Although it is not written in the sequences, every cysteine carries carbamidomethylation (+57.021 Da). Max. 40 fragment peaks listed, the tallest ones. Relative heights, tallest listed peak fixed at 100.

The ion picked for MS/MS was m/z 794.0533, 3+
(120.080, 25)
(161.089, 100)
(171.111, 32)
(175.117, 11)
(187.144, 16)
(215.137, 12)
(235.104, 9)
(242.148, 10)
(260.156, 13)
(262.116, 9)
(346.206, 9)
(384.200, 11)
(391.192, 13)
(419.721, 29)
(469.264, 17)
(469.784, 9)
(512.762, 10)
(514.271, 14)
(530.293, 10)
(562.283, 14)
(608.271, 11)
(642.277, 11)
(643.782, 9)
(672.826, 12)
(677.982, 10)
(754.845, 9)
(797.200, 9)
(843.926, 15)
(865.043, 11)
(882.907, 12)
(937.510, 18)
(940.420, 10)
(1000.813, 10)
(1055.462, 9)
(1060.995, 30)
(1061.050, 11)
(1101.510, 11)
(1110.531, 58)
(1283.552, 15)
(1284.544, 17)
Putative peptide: DKFSEFWDLDPEVRPTSAVAA - 90%
PTMs: none
Chemical formula: C108H158N26O35
Precursor error: -0.1 ppm
Intensity explained: 54%
Bonds covered: 7 of 20
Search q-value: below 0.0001
Protein's organism: Homo sapiens
Observed mass: 2379.138 Da
Order not shown by the fragments: D1-F3, S4-W7, L9-D10, P11-R14, P15-A18
Fragment ions: Imm-F = 120.080; y2 = 161.089; int(AV) = 171.111; int(FS) = 235.104; y3-H2O = 242.148; y3 = 260.156; b3 = 391.192; b10++ = 642.277; b14++ = 882.907; b7 = 940.420; b8 = 1055.462; b18++ = 1060.995; b19-H2O++ = 1101.510; b19++ = 1110.531; b10 = 1283.552

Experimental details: The biological material was derived from Homo sapiens. Proteomic effects of CRISPR/Cas9-mediated POR knockdown in the human hepatic cell line HepaRG were studied. Two independent POR knockdown lines were compared with a vector control line using label-free LC-MS/MS, with three biological replicates each. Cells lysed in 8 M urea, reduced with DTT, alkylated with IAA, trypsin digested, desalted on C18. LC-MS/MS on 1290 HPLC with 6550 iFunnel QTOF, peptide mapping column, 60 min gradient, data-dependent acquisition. Sample conditions: strain: HepaRG; material: differentiated HepaRG cells; genotype: vector control. The proteins were cleaved with trypsin. The mass spectrometer was 6550 iFunnel Q-TOF LC/MS.